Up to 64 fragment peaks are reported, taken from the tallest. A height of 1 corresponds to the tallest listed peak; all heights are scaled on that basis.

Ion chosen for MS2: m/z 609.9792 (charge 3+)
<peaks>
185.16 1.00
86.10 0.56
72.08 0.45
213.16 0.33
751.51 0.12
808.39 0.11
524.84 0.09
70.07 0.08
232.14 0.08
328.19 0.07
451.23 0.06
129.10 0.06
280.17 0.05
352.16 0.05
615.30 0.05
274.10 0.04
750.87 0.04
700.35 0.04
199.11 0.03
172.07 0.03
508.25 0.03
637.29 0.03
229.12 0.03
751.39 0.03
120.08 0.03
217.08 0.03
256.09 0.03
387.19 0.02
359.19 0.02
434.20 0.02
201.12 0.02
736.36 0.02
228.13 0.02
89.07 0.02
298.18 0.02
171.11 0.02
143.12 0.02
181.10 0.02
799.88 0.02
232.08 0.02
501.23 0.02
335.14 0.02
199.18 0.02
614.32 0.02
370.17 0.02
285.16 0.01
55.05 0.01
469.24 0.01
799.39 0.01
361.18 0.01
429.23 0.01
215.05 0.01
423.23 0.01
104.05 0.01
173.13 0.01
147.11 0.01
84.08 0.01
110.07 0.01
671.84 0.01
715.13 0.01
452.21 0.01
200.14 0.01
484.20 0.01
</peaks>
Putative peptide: VIDTGINIEHVEFEGR, 0.99
Monoisotopic mass: 1826.9163 Da
Precursor mass error: -0.3 ppm
Bonds covered: 10 of 15
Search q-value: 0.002
Species: Cryptococcus neoformans
Stretches of unproven order: V1-I2, N7-H10, G15-R16
Peak assignments:
72.08  immonium V
86.10  immonium L/I
110.07  immonium H
120.08  immonium F
143.12  internal-GI-CO
171.11  internal-GI
181.10  y3++
185.16  a2
200.14  internal-IN-CO
201.12  internal-ID-CO
213.16  b2
217.08  internal-DT
228.13  internal-IN
229.12  internal-ID
232.14  y2
256.09  internal-DTG-H2O
274.10  internal-DTG
285.16  internal-GIN
328.19  b3
361.18  y3
387.19  internal-IDTG
429.23  b4
508.25  y4
615.30  y10++
637.29  y5
671.84  y11++
700.35  y12++
736.36  y6
750.87  y13++
799.39  y14-H2O++
799.88  y14-H2O++ isotope
808.39  y14++

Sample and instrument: Derived from Cryptococcus neoformans VNI. The sample: strain: clinical isolate 2807 (VNI); material: cytoplasmic protein extract of yeast cells; medium: minimal medium. Enzyme used for proteolysis: trypsin. These spectra were measured on Q Exactive HF.